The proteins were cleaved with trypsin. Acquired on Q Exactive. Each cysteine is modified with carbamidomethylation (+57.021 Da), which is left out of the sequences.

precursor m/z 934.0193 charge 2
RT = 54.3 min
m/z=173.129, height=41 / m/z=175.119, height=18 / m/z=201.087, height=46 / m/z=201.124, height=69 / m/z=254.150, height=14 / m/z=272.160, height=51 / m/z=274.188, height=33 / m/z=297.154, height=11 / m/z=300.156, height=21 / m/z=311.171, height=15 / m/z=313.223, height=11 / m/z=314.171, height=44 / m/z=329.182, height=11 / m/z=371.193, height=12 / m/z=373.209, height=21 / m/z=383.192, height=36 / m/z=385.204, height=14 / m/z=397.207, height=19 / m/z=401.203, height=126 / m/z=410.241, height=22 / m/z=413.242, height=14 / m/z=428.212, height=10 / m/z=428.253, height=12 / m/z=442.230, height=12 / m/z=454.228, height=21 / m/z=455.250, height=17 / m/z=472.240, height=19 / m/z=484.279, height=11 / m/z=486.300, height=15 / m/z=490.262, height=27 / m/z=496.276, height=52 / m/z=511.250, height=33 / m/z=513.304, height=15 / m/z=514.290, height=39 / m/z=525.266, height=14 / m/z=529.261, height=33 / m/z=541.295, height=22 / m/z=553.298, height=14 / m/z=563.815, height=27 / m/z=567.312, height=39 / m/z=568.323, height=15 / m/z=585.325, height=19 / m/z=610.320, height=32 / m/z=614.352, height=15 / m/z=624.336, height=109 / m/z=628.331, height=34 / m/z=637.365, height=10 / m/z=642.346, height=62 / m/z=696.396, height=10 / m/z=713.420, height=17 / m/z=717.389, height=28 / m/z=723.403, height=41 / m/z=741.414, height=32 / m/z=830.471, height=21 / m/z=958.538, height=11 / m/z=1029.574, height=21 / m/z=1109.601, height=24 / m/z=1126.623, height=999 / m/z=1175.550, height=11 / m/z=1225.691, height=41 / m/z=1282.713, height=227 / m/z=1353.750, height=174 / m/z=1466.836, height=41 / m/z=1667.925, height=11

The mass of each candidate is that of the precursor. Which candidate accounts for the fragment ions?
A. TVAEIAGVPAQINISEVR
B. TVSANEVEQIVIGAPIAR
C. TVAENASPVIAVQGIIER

A, TVAEIAGVPAQINISEVR. How many b and y ions match? 20 for A, 2 for B and 5 for C.

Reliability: 0.99
Marked peaks: 175.119: y_1, 274.188: y_2, 490.262: y_4, 717.389: y_6, 830.471: y_7, 958.538: y_8, 1029.574: y_9, 1126.623: y_10, 563.815: y_10(2+), 1225.691: y_11, 1282.713: y_12, 1353.750: y_13, 1466.836: y_14, 201.124: b_2, 272.160: b_3, 401.203: b_4, 514.290: b_5, 585.325: b_6, 642.346: b_7, 741.414: b_8, 1109.601: y_10-NH3, 254.150: b_3-H2O, 383.192: b_4-H2O, 496.276: b_5-H2O, 567.312: b_6-H2O, 624.336: b_7-H2O, 723.403: b_8-H2O, 173.129: a_2, 373.209: a_4, 486.300: a_5, 614.352: a_7, 713.420: a_8, 201.087: internal AE, 297.154: internal PAQ, 300.156: internal VAE, 314.171: internal AEI, 371.193: internal EIAG, 385.204: internal AEIA, 410.241: internal PAQI, 413.242: internal VAEI, 428.253: internal INIS, 637.365: internal PAQINI, 568.323: b_6-H2O M+1